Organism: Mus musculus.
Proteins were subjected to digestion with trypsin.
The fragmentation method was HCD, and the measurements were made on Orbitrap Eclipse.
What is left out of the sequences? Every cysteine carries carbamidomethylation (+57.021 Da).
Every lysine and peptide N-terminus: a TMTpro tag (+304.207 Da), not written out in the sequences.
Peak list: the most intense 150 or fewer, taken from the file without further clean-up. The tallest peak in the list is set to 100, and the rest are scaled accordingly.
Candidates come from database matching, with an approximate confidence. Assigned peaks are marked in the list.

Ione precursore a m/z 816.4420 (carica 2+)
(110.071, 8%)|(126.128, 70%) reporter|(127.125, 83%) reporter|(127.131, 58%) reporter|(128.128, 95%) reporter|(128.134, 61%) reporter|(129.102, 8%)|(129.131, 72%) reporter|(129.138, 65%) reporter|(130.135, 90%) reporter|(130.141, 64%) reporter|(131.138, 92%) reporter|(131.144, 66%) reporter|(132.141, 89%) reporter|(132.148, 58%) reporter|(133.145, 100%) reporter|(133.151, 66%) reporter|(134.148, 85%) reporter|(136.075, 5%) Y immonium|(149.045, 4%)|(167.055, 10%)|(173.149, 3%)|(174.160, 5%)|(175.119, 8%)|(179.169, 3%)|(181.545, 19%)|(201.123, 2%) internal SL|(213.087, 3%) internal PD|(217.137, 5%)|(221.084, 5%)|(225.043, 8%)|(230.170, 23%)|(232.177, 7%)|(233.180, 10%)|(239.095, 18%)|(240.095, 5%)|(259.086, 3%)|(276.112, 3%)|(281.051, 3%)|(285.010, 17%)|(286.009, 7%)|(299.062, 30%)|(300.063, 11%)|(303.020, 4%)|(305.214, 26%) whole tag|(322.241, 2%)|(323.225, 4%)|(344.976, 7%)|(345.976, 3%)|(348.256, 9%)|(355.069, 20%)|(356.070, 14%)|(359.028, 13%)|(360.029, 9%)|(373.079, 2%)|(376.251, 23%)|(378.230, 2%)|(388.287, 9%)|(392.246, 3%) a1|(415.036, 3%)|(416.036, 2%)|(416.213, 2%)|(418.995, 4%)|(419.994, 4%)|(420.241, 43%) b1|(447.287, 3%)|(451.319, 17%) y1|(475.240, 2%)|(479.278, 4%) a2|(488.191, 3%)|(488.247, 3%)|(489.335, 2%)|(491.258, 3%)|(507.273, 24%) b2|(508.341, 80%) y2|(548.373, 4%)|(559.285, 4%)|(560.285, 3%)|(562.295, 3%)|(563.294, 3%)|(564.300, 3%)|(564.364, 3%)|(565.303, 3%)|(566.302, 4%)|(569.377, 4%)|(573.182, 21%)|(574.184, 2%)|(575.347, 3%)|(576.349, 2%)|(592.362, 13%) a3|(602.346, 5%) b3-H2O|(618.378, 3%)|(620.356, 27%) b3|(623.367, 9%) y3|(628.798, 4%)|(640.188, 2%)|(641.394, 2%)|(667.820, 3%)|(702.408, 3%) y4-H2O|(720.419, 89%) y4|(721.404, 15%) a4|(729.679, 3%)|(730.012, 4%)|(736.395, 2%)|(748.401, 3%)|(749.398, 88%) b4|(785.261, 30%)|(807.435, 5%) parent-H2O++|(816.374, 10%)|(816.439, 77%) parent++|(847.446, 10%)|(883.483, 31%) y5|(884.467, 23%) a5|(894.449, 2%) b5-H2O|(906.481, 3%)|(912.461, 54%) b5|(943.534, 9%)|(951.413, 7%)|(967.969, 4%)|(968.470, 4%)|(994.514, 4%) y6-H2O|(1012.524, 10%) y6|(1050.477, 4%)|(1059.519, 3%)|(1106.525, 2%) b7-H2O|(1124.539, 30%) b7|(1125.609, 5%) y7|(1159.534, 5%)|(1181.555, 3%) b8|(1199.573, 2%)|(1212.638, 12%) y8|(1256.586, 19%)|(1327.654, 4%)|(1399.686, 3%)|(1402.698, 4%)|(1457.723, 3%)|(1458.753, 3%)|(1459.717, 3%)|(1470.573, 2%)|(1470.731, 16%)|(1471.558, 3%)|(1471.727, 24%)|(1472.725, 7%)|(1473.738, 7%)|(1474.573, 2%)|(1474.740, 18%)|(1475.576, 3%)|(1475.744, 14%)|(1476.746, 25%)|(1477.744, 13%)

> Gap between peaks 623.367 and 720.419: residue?
The gap is 97.052, which matches proline (P), residue mass 97.053.

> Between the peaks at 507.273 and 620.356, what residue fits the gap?
The peaks are 113.083 apart, matching leucine or isoleucine (L/I) with residue mass 113.084.

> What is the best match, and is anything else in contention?
DSLEYPDGK
Assignment confidence: very high, 99%
Other candidates: none close
Looks chimeric with: APPVTEEEWNR (2+, m/z 816.42): 175.119: y1; 475.240: y3; 1159.534: y9; 1256.586: y10; 1457.723: b10